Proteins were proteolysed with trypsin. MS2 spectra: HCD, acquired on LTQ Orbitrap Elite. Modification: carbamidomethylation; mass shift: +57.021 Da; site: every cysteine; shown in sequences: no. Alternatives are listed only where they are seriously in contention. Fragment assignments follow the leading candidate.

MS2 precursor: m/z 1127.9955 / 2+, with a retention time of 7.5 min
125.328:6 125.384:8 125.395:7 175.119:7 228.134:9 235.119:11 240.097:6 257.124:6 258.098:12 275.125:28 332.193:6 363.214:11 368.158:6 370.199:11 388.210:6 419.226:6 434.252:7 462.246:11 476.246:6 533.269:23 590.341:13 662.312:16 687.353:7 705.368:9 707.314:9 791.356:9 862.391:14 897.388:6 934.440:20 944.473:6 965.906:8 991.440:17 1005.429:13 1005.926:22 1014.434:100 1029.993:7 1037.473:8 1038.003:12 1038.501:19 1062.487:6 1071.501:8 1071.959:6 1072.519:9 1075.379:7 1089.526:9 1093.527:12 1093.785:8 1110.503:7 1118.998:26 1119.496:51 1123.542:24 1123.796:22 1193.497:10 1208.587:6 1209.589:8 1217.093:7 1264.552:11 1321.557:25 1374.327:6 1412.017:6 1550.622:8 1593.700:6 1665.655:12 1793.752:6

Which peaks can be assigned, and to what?
y(3)	332.193
y(4)	419.226
y(5)	476.246
y(6)	533.269
y(7)	662.312
y(8)	791.356
y(9)	862.391
y(12)	1193.497
y(14)	1321.557
y(16)	1550.622
y(17)	1665.655
y(18)	1793.752
y(19)(2+)	965.906
y(20)(2+)	1014.434
b(2)	228.134
b(4)	462.246
b(5)	590.341
b(6)	705.368
b(8)	934.440
b(10)	1062.487
b(12)	1264.552
y(20)-H2O(2+)	1005.429
y(20)-NH3(2+)	1005.926
b(6)-H2O	687.353
a(4)	434.252
precursor-H2O(2+)	1118.998
int PH	235.119
int PHK	363.214
int PHKDND	707.314
precursor-H2O(2+) iso1	1119.496

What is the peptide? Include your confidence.
LNPHKDNDGASDEAEEGGSQGK
Probability: 0.99

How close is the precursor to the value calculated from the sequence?
m/z calculated: 1127.9940. Resulting error: +1.3 ppm.

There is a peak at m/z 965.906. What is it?
m/z 965.906 corresponds to y(19)(2+), i.e. the last 19 residues (HKDNDGASDEAEEGGSQGK), charge 2+.

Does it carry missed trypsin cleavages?
The number of missed sites is 1: after K5.